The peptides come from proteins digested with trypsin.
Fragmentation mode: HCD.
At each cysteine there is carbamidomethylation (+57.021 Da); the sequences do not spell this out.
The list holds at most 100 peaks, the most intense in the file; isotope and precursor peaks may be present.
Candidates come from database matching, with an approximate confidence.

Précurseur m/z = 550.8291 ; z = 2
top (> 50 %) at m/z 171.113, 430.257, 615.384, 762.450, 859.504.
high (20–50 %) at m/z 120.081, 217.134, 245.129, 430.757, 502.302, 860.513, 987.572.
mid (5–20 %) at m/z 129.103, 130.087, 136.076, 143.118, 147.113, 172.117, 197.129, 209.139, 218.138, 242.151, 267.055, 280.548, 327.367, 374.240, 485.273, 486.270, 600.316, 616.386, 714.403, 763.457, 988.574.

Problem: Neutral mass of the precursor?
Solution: 1099.644 Da, from (m/z − 1.00728) × 2.

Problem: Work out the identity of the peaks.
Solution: 120.081 (imm F), 129.103 (y1-H2O+), 130.087 (y1-NH3+), 143.118 (a2+), 147.113 (y1+), 171.113 (b2+), 172.117 (b2+ 13C), 217.134 (PF-CO internal), 218.138 (PF-CO internal 13C), 242.151 (b3+), 245.129 (PF internal), 374.240 (y3+), 430.257 (y7++), 430.757 (y7++ 13C), 485.273 (y4-NH3+), 486.270 (b5+), 502.302 (y4+), 600.316 (PFLQN internal), 615.384 (y5+), 616.386 (y5+ 13C), 762.450 (y6+), 763.457 (y6+ 13C), 859.504 (y7+), 860.513 (y7+ 13C), 987.572 (y9+), 988.574 (y9+ 13C)

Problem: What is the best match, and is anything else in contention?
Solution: LGAPFLQNLK
Conf.: 99%

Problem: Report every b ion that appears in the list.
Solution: b2, b3 and b5.